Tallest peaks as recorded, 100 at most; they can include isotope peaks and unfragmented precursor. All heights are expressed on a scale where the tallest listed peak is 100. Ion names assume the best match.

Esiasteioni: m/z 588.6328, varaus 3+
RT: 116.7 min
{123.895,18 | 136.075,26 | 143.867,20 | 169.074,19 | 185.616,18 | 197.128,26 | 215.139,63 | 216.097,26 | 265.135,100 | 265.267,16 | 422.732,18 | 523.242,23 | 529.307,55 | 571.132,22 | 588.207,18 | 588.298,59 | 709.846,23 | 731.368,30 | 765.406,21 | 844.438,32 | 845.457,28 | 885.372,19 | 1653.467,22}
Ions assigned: Y immonium (136.075), a2 (215.139), y7++ (422.732), y4 (529.307), y6 (731.368), y7 (844.438)
Best hit: ELSQAYEVLSDPEKR 0.40; or EISQAYEVLSDPEKR 0.20
Measured neutral mass: 1762.877 Da

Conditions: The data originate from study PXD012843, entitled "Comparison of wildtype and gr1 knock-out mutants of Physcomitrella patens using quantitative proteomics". The sample comes from Physcomitrium patens. The sample: material: protonema; treatment: high light; time: 1 h; mixed genotypes: wild type background (plastid roGFP2 sensor line) and gr1 knockout. Digestion of the proteins employed trypsin. Data were collected with HCD fragmentation on Q Exactive.